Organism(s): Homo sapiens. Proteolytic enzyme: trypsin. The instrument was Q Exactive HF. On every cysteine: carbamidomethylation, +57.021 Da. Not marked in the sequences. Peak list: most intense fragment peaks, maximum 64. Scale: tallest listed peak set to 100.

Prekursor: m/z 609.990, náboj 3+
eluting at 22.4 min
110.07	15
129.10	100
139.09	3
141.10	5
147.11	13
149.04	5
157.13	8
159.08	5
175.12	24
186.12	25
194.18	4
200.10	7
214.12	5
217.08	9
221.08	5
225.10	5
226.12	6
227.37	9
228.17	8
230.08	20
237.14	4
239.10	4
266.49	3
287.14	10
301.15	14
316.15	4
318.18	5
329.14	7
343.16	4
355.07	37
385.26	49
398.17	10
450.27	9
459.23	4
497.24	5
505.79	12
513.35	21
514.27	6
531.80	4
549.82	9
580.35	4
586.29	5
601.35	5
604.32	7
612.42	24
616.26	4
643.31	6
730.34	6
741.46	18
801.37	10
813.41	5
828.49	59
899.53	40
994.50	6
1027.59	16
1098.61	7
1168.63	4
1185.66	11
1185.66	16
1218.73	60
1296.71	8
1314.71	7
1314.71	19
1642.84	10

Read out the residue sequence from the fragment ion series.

With a charge of 3+, the precursor at m/z 609.990 amounts to 1826.948 Da as a neutral molecule.

Here is the y series, read from the C-terminus and starting from water plus a proton (19.018):
y1 175.12: +156.10 = R
y3 385.26: +210.14 = a gap that may be L/I + P (this step gives no order)
y4 513.35: +128.09 = K
y5 612.42: +99.07 = V
y6 741.46: +129.04 = E
y7 828.49: +87.03 = S
y8 899.53: +71.04 = A
y9 1027.59: +128.06 = Q
y10 1098.61: +71.02 = A
y11 1185.66: +87.05 = S
y12 1314.71: +129.05 = E
y(n) 1642.84: +328.13 = a stretch that the mass alone does not identify
Final y -> MH+: 185.12 = a gap that may be G + K (this step gives no order)

b ladder (N-terminus first), start = proton (1.007):
b2 186.12: +185.11 = a gap that may be G + K (this step gives no order)
b3 301.15: +115.03 = D
b(n) 643.31: +342.16 = a stretch that the mass alone does not identify
b(n) 730.34: +87.03 = S
b(n) 801.37: +71.03 = A

Across the two ladders, b 301.15 to the complement of y 1314.71: 213.10 = a gap that may be G + R, or N + V (this step gives no order)

From these steps alone: {185.11}D{213.10}ESAQASEVK{210.14}R.

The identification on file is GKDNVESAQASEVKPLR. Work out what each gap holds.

Gap 185.11 -> GK (185.116)
Gap 213.10 -> NV (213.111)
Gap 210.14 -> PL (210.137)
Calculated mass 1826.949 Da; observed 1826.948 Da.

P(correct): 99%
Annotated peaks: 159.08 -> int SA, 175.12 -> y1, 186.12 -> b2, 200.10 -> int AQ, 214.12 -> int NV, 217.08 -> int ES, 228.17 -> int VK, 230.08 -> int DN, 287.14 -> int SAQ, 301.15 -> b3, 316.15 -> int VES, 329.14 -> int DNV, 343.16 -> int NVE, 385.26 -> y3, 398.17 -> b4-NH3, 450.27 -> y8(2+), 497.24 -> b5-NH3, 505.79 -> y9-NH3(2+), 513.35 -> y4, 549.82 -> y10(2+), 604.32 -> parent-NH3(3+), 612.42 -> y5, 643.31 -> b6, 730.34 -> b7, 741.46 -> y6, 801.37 -> b8, 813.41 -> y15-NH3(2+), 828.49 -> y7, 899.53 -> y8, 1027.59 -> y9, 1098.61 -> y10, 1168.63 -> y11-NH3, 1185.66 -> y11, 1314.71 -> y12, 1642.84 -> y15